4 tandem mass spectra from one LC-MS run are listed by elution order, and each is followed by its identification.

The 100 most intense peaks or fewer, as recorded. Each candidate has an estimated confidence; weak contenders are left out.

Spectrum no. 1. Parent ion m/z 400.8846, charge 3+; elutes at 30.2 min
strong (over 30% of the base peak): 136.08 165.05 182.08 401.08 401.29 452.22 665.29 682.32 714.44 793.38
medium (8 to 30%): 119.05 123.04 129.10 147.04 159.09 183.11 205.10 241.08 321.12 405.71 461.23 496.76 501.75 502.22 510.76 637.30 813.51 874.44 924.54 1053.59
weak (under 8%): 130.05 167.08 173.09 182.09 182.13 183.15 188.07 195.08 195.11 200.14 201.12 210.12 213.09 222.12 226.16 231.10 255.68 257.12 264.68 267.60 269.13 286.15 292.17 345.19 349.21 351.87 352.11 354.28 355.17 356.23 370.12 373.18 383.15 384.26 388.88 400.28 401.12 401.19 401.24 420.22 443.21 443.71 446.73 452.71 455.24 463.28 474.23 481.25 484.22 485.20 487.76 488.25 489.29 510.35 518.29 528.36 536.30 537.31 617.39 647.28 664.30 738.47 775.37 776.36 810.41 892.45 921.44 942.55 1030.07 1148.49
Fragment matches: 205.10 y1 +W, 489.29 y3 +RK, 617.39 y4 +K, 714.44 y5 +P, 813.51 y6 +V, 942.55 y7 +E, 536.30 y8++ +E, 349.21 y5-NH3++, 924.54 y7-H2O, 1053.59 y8-H2O, 241.08 b2-H2O, 370.12 b3-H2O, 231.10 a2, 510.35 internal-PKRK, 159.09 immonium W
Match: EEEVPKRKW 99%
Chemical formula: C54H85N15O16 | Monoisotopic mass: 1199.6299 Da | Precursor error: +1.7 ppm | Observed mass: 1199.632 Da
Likely interfering peptide: RESEYKQVY [z=3] - 182.08 y1, 286.15 b2, 373.18 b3, 502.22 b4, 537.31 y4, 665.29 b5, 793.38 b6, 921.44 b7

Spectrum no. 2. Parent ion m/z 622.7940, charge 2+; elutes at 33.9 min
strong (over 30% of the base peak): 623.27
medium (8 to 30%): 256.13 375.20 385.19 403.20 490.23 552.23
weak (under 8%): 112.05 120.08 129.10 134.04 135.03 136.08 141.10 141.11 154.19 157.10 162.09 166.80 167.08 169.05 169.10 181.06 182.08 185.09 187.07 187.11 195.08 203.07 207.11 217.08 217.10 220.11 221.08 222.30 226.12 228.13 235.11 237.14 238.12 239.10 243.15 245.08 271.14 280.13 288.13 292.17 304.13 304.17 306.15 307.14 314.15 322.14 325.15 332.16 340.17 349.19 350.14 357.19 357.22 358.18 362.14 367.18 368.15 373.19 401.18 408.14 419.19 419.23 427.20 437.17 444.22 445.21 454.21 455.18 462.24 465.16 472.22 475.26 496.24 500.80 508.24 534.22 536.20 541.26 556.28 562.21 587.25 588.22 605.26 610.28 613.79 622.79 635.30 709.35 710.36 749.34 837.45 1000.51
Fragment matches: 182.08 y1 +Y, 239.10 y2 +G, 368.15 y3 +E, 496.24 y4 +K, 610.28 y5 +N, 709.35 y6 +V, 837.45 y7 +K, 419.23 y7++, 1000.51 y8 +Y, 245.08 b2 +DE, 408.14 b3 +Y, 635.30 b5 +KV, 749.34 b6 +N, 350.14 y3-H2O, 556.28 y9-H2O++, 217.08 a2, 613.79 precursor-H2O++, 622.79 precursor++, 136.08 immonium Y, 710.36 y6 iso1
Match: DEYKVNKEGY 90%
Chemical formula: C55H81N13O20 | Monoisotopic mass: 1243.5721 Da | Precursor error: +1.1 ppm | Observed mass: 1243.573 Da

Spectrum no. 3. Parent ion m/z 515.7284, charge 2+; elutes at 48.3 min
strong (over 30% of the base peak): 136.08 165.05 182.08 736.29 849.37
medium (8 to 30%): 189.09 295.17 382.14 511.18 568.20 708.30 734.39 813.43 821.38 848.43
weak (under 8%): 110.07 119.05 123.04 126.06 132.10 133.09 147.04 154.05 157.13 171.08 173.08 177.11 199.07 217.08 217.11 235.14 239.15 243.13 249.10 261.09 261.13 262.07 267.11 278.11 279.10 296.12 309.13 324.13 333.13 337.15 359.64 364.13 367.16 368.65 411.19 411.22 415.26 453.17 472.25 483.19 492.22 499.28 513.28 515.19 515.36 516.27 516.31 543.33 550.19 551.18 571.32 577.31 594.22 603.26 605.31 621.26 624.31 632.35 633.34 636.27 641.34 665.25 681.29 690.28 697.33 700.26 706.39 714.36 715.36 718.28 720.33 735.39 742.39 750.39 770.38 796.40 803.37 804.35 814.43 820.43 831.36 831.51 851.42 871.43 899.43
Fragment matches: 182.08 y1 +Y, 295.17 y2 +L, 382.14 b3 +DEH, 511.18 b4 +E, 568.20 b5 +G, 665.25 b6 +P, 333.13 b6++, 736.29 b7 +A, 368.65 b7++, 849.37 b8 +L, 364.13 b3-H2O, 550.19 b5-H2O, 324.13 b6-H2O++, 718.28 b7-H2O, 359.64 b7-H2O++, 831.36 b8-H2O, 217.08 a2, 483.19 a4, 708.30 a7, 821.38 a8, 249.10 internal-EH-H2O, 267.11 internal-EH, 453.17 internal-EHEG, 110.07 immonium H, 136.08 immonium Y
Match: DEHEGPALY 99%
Chemical formula: C45H63N11O17 | Monoisotopic mass: 1029.4403 Da | Precursor error: +1.8 ppm | Observed mass: 1029.442 Da
Likely interfering peptide: SEVRVYNY [z=2] - 296.12 y2, 472.25 b4, 571.32 b5, 714.36 y5, 734.39 b6, 813.43 y6, 848.43 b7

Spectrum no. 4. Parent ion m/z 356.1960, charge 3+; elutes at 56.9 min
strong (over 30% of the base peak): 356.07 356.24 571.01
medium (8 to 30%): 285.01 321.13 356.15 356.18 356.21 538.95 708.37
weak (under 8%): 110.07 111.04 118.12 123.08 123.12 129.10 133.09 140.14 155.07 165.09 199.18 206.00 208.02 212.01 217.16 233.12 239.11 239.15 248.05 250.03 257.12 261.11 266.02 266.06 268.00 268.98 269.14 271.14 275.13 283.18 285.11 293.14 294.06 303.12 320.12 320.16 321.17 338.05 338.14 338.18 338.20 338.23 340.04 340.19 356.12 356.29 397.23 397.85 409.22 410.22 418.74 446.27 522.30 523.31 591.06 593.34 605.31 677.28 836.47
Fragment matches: 409.22 y3 +RSF, 522.30 y4 +L, 593.34 y5 +A, 708.37 y6 +D, 836.47 y7 +K, 418.74 y7++, 321.17 b6-NH3++, 410.22 y3 iso1, 523.31 y4 iso1
Match: MVKDALRSF 90%
Chemical formula: C47H79N13O13S | Monoisotopic mass: 1065.5641 Da | Precursor error: +1.9 ppm | Observed mass: 1065.566 Da

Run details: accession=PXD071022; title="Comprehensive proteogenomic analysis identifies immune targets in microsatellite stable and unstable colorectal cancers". The sample was sourced from Homo sapiens. Conditions of this sample: material: primary tumor tissue (large intestine); clinical group: colorectal adenocarcinoma; extract: HLA class I peptides (W6/32 immunoprecipitation). Enzyme: none (no digestion step). The mass spectrometer used for acquisition was Orbitrap Ascend.